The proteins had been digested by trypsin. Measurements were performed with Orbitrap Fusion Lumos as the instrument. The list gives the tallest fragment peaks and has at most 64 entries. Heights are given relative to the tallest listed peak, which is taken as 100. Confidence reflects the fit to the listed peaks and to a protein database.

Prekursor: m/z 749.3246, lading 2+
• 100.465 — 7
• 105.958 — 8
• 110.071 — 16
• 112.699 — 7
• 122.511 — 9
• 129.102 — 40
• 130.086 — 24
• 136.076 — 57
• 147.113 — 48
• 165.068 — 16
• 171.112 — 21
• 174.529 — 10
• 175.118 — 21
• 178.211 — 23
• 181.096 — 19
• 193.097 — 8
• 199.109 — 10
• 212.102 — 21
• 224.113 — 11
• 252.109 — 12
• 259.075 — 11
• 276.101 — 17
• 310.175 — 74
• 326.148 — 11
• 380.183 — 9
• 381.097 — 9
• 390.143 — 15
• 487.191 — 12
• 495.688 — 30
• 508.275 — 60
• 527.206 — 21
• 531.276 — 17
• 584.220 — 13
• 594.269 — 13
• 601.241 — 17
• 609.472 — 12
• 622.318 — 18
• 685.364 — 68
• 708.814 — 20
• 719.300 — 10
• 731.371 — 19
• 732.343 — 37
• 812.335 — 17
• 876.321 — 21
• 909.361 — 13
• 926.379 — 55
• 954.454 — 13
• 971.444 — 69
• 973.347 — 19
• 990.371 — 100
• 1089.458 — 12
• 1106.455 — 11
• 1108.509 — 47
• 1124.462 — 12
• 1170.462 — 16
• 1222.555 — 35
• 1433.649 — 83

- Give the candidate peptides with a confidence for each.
  M[+15.9949]QNHGYENPTYK (confident, 99%)

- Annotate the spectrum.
  990.371 = b8, 310.175 = y2, 971.444 = y8, 508.275 = y4, 136.076 = immonium Y, 926.379 = b8-64, 147.113 = y1, 1108.509 = y9, 129.102 = y1-18, 1222.555 = y10, 495.688 = b8^2, 130.086 = y1-17, 212.102 = b2-64, 171.112 = internal PT-28, 527.206 = b4, 876.321 = b7, 181.096 = internal PT-18, 973.347 = b8-17, 622.318 = y5, 812.335 = b7-64, 276.101 = b2, 1170.462 = b10-18, 110.071 = immonium H, 390.143 = b3, 584.220 = b5, 487.191 = internal HGYE, 252.109 = internal NH, 259.075 = b2-17, 224.113 = internal NH-28, 199.109 = internal PT

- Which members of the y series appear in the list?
  y1, y2, y4, y5, y8, y9 and y10.

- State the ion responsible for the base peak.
  Identity of m/z 990.371: b8 - the first 8 residues (MQNHGYEN), charge 1+.